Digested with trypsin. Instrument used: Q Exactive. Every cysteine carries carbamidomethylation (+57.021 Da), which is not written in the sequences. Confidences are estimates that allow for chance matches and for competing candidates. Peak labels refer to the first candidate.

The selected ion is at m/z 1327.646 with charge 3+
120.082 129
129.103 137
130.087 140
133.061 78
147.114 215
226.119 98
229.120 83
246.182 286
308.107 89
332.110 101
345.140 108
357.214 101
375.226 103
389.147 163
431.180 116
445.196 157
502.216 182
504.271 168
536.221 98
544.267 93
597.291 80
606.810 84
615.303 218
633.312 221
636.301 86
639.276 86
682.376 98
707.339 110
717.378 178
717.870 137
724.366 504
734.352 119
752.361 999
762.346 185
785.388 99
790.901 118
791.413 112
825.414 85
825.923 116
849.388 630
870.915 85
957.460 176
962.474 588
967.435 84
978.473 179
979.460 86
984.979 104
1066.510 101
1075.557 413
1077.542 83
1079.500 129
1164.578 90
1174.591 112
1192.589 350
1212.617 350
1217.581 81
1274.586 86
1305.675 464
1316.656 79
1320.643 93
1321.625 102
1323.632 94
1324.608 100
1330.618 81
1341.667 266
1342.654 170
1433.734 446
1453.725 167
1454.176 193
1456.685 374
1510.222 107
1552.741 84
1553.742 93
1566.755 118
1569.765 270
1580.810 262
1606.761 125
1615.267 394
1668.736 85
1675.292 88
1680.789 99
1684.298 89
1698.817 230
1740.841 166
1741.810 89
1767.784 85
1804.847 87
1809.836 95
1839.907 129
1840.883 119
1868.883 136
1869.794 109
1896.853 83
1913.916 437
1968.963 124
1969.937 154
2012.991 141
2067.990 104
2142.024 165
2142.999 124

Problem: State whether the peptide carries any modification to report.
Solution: None to report.

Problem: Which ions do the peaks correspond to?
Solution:
147.11 y1
246.18 y2
375.23 y3
504.27 y4
633.31 y5
762.35 y6
849.39 y7
962.47 y8
1075.56 y9
1212.62 y10
606.81 y10++
1341.67 y11
1456.69 y12
1569.77 y13
785.39 y13++
1698.82 y14
1913.92 y16
957.46 y16++
2012.99 y17
2142.02 y18
1274.59 y21++
1615.27 y27++
445.20 b4
544.27 b5
615.30 b6
752.36 b7
978.47 b9
1079.50 b10
1192.59 b11
1305.68 b12
1433.73 b13
717.38 b13++
1580.81 b14
790.90 b14++
1740.84 b15
870.92 b15++
1839.91 b16
1968.96 b17
984.98 b17++
2067.99 b18
1320.64 b23++
1510.22 b26++
1566.76 b27++
129.10 y1-H2O
130.09 y1-NH3
357.21 y3-H2O
1323.63 y11-H2O
1324.61 y11-NH3
1552.74 y13-NH3
1680.79 y14-H2O
1809.84 y15-NH3
1896.85 y16-NH3
1606.76 y27-NH3++
1675.29 y28-NH3++
597.29 b6-H2O
734.35 b7-H2O
1174.59 b11-H2O
724.37 a7
1321.63 precursor-H2O+++
229.12 internal EV
308.11 internal FC
332.11 internal SDE
345.14 internal SQE
431.18 internal SDEV
536.22 internal FCVE
682.38 internal PETLLQ
120.08 immonium F
1553.74 y13-NH3 iso1

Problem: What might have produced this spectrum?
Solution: ISDEVAHPETLLQFCVEVSQEIDEHLLSEEEEVK
Probability: 0.99
Other contenders: n/a